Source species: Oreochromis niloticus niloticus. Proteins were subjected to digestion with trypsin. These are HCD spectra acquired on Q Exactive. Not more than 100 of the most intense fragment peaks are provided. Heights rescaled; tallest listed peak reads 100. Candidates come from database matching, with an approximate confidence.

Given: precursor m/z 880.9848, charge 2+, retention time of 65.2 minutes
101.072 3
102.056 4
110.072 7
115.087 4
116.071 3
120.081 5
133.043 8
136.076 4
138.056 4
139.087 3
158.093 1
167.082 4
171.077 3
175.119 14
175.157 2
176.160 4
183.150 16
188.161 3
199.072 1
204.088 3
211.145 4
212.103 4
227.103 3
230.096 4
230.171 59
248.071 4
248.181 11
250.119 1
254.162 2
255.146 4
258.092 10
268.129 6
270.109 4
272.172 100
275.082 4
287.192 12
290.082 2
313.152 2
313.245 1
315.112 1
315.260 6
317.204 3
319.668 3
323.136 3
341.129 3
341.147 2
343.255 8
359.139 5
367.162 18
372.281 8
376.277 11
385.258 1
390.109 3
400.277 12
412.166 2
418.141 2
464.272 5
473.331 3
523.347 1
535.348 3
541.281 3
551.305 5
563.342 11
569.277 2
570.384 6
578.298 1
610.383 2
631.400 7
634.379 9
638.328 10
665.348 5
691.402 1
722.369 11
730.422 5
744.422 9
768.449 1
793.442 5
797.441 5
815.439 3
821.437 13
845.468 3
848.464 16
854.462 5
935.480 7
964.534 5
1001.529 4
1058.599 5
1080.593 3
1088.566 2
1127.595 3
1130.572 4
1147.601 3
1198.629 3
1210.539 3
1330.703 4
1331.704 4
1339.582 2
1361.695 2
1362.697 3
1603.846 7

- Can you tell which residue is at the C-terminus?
  The residue is alanine (A).

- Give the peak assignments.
  102.06,imm. E
120.08,imm. F
136.08,imm. Y
230.17,intact tag
287.19,b1+
372.28,a2+
400.28,b2+
535.35,a3+
563.34,b3+
631.40,y4+
634.38,b4+
744.42,b9++
797.44,b5+
854.46,b6+
964.53,y7+
1001.53,b7+
1127.60,y8+
1130.57,b8+
1198.63,y9+
1361.70,y10+
1362.70,y10+ isotope

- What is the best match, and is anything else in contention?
  * (tmt)-GIYAYGFEK(tmt)PSA (confident, 99%)

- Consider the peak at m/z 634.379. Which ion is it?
  At m/z 634.379 the ion is b4+, which denotes the first 4 residues (GIYA), charge 1+.